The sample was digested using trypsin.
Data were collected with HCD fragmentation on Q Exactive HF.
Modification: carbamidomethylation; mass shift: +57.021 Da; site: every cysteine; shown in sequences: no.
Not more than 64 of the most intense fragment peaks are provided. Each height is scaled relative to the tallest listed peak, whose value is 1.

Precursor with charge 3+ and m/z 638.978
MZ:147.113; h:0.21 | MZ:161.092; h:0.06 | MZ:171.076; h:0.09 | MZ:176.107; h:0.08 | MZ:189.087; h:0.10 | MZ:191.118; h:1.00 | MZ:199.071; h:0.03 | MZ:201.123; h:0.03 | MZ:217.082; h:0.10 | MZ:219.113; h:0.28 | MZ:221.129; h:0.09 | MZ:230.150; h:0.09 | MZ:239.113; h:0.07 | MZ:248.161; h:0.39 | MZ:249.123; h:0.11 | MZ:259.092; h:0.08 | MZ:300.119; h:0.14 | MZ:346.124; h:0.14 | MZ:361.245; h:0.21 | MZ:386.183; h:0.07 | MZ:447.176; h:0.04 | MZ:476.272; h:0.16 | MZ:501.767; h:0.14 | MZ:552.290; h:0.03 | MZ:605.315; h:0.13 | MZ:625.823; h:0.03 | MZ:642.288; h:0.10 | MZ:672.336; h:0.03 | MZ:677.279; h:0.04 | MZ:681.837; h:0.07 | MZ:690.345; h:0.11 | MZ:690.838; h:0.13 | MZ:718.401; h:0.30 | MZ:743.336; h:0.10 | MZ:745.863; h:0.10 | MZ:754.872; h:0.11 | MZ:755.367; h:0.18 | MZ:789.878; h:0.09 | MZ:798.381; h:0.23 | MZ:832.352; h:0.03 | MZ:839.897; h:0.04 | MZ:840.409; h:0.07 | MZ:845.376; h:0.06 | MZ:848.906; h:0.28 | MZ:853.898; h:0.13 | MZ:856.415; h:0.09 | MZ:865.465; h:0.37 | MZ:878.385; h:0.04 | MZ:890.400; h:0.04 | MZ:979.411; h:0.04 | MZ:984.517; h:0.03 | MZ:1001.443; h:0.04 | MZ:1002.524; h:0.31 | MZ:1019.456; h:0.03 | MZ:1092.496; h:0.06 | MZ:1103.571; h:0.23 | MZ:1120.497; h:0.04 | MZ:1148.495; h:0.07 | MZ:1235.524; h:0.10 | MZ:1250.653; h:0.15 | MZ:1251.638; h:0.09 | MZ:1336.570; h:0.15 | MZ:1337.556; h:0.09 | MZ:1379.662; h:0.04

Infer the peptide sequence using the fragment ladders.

Precursor (3+) at m/z 638.978: neutral mass 1913.912 Da.

Reading the y ions from the C-terminus, with water plus a proton (19.018) as the start:
y1 147.113: +128.095 = K
y2 248.161: +101.048 = T
y3 361.245: +113.084 = L/I
y4 476.272: +115.027 = D
y5 605.315: +129.043 = E
y6 718.401: +113.086 = L/I
y7 865.465: +147.064 = F
y8 1002.524: +137.059 = H
y9 1103.571: +101.047 = T
y10 1250.653: +147.082 = F
Step from the last y ion to MH+: 664.27 = an unread stretch

The steps fix [664.27 Da]FTHFLEDLTK, where a mass stands for residues that they leave open. Read L as L or I.

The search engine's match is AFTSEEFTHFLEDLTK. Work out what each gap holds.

664.27: AFTSEE, 664.270 by calculation
Peptide mass: 1913.905 Da (calculated).

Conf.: firm, 99%
Assigned peaks:
147.113: y1
161.092: int TS-CO
171.076: int TS-H2O
189.087: int TS
191.118: a2
199.071: int SE-H2O
217.082: int SE
219.113: b2
221.129: int FT-CO
230.150: y2-H2O
239.113: int TH
248.161: y2
249.123: int FT
259.092: int EE
346.124: int SEE
361.245: y3
386.183: int FTH
447.176: int TSEE
476.272: y4
501.767: y8^2+
552.290: y9^2+
605.315: y5
625.823: y10^2+
681.837: y11-NH3^2+
690.345: y11^2+
718.401: y6
745.863: y12-H2O^2+
754.872: y12^2+
755.367: y12^2+ isotope
789.878: y13-NH3^2+
798.381: y13^2+
839.897: y14-H2O^2+
848.906: y14^2+
865.465: y7
984.517: y8-H2O
1002.524: y8
1103.571: y9
1250.653: y10